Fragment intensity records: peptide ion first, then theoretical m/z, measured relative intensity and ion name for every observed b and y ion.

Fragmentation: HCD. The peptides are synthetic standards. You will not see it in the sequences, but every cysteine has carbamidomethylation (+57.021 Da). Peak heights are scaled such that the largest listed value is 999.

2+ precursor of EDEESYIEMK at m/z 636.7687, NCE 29
147.113	290	y1
245.077	340	b2
278.153	529	y2
374.119	100	b3
407.196	509	y3
503.162	10	b4
520.280	500	y4
683.343	460	y5
770.375	999	y6
899.418	500	y7
1028.460	320	y8
1143.487	130	y9

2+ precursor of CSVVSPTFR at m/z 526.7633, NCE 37
175.119	410	y1
248.070	260	b2
322.187	50	y2
347.138	210	b3
446.207	50	b4
520.288	320	y4
607.320	709	y5
706.388	999	y6
805.457	450	y7
892.489	220	y8

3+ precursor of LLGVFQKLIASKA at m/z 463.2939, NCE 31
218.150	270	y2
227.175	350	b2
284.197	260	b3
305.182	240	y3
376.219	380	y4
383.265	30	b4
429.774	50	y8++
489.303	230	y5
503.308	430	y9++
552.842	90	y10++
581.353	999	y11++
602.387	240	y6
637.895	400	y12++
730.482	230	y7
786.487	160	b7
858.541	210	y8
899.571	80	b8
1005.609	170	y9

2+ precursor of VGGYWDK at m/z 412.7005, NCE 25
147.113	20	y1
157.097	110	b2
214.119	20	b3
262.140	50	y2
448.219	70	y3
611.282	30	y4
668.304	230	y5
725.325	999	y6

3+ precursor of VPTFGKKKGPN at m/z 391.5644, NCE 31
133.061	519	y1
230.114	130	y2
287.135	80	y3
364.724	150	y7++
415.230	210	y4
438.259	440	y8++
488.782	739	y9++
537.309	999	y10++
543.325	180	y5
671.420	90	y6
728.441	360	y7
875.510	290	y8
976.557	100	y9

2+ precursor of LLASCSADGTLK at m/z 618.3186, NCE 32
147.113	50	y1
227.175	809	b2
260.197	40	y2
298.213	130	b3
361.245	30	y3
385.245	20	b4
418.266	270	y4
426.200	110	y8++
469.716	60	y9++
505.235	20	y10++
533.293	100	y5
561.777	20	y11++
604.330	130	y6
691.362	300	y7
851.393	240	y8
938.425	549	y9
1009.462	999	y10
1122.546	80	y11

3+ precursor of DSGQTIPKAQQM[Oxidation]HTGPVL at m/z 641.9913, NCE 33
132.102	490	y1
203.066	589	b2
231.170	30	y2
260.088	30	b3
328.223	160	y3
385.245	80	y4
388.146	110	b4
486.292	60	y5
489.194	110	b5
513.755	20	y9++
602.278	30	b6
613.322	70	y11++
623.351	80	y6
661.848	999	y12++
718.390	110	y13++
768.914	160	y14++
770.387	40	y7
798.875	40	b15++
861.454	60	y16++
898.463	30	b9
1026.521	20	b10
1097.541	100	y10
1225.636	20	y11
1322.688	70	y12

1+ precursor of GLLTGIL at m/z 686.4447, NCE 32
171.113	410	b2
245.186	270	y2
284.197	669	b3
302.207	60	y3
385.245	719	b4
403.255	200	y4
442.266	999	b5
516.339	70	y5
555.350	400	b6

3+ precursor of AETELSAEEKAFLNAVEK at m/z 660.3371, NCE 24
147.113	30	y1
201.087	260	b2
276.155	20	y2
302.135	50	b3
431.177	30	b4
544.261	20	b5
560.304	20	y5
574.819	40	y10++
631.293	10	b6
639.340	40	y11++
673.388	30	y6
674.859	90	y12++
718.375	330	y13++
774.917	300	y14++
820.456	40	y7
839.438	250	y15++
852.428	30	b16++
889.962	999	y16++
891.493	30	y8
954.483	40	y17++
1019.588	10	y9

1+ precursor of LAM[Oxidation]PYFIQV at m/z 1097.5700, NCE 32
185.128	221	b2
246.145	272	y2
332.164	999	b3
359.229	143	y3
429.217	117	b4
506.297	91	y4
669.361	39	y5
739.348	804	b6
766.413	765	y6
852.432	285	b7
913.449	52	y7
980.491	78	b8

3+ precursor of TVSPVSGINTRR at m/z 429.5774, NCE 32
175.119	130	y1
201.123	170	b2
288.155	20	b3
358.712	30	y6++
402.228	200	y7++
451.762	190	y8++
500.288	400	y9++
543.804	999	y10++
546.311	20	y4
593.339	40	y11++
716.416	20	y6
803.448	60	y7
902.517	20	y8

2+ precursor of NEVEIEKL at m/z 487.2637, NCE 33
132.102	180	y1
244.093	999	b2
260.197	899	y2
343.161	320	b3
365.721	30	y6++
389.239	519	y3
472.204	90	b4
502.324	400	y4
585.288	10	b5
631.366	689	y5
730.435	529	y6
859.477	60	y7

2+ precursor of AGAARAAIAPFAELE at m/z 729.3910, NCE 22
148.060	40	y1
261.145	270	y2
390.187	60	y3
425.748	30	b10++
427.241	10	b5
461.224	40	y4
498.278	10	b6
499.283	70	b11++
534.801	250	b12++
569.315	40	b7
599.322	999	b13++
655.864	300	b14++
682.399	310	b8
705.345	310	y6
753.437	470	b9
776.383	160	y7
997.558	60	b11
1068.595	80	b12
1197.637	180	b13

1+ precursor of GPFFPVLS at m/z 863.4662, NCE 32
155.081	310	b2
219.134	220	y2
302.150	999	b3
318.202	40	y3
415.255	829	y4
449.218	210	b4
546.271	100	b5
562.324	230	y5
645.340	220	b6
758.424	120	b7